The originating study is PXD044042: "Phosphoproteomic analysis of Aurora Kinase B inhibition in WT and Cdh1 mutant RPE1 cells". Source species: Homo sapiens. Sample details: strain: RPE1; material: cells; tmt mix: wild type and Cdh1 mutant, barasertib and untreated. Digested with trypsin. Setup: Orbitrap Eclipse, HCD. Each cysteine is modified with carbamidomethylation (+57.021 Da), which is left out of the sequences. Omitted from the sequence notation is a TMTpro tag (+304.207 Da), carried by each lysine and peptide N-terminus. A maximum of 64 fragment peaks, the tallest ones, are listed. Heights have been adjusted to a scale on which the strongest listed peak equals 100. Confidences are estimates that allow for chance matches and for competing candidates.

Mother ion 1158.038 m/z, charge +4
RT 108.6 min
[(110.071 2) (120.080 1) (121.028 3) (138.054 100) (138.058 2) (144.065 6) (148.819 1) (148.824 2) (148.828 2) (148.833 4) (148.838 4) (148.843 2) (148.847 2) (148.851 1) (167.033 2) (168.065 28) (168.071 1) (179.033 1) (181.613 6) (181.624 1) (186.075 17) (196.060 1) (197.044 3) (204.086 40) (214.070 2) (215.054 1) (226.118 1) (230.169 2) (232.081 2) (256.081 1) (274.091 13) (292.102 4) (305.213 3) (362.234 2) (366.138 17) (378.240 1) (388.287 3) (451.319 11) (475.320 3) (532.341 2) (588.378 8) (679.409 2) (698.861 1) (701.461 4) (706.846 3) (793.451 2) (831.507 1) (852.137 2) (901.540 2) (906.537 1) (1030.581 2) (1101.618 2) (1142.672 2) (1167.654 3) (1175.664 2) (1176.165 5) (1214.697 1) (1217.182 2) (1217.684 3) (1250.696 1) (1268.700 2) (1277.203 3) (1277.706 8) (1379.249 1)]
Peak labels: {"imm H": 110.07, "imm F": 120.08, "ox HexNAc fragment": 138.05, "ox HexNAc fragment": 144.07, "ox HexNAc-2H2O": 168.07, "ox HexNAc-H2O": 186.08, "ox HexNAc": 204.09, "ox NeuAc-H2O": 274.09, "ox NeuAc": 292.10, "whole tag": 305.21, "b1": 362.23, "ox HexHexNAc": 366.14, "y1": 451.32, "b2": 475.32, "b3": 532.34, "y2": 588.38, "b4": 679.41, "y3": 701.46, "b5": 793.45, "y5": 901.54, "b6": 906.54, "y6": 1030.58, "y7": 1101.62, "Y0^2": 1175.66, "Y0^2 iso1": 1176.17, "y8": 1214.70, "Y1^2": 1277.20, "Y1^2 iso1": 1277.71}
Proposed peptide: GLGFN[Glycan:HexNAc5Hex6NeuAc1]LTELAEAEIHK
Est. probability: 0.90
Runners-up: none
Formula: C181[13C]14H316N28[15N]4O94; Calculated mass: 4628.1282 Da; Backbone bonds with an ion: 13 of 15; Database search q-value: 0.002; Precursor neutral mass: 4628.123 Da; Order taken from the database: T7-E8, A12-E13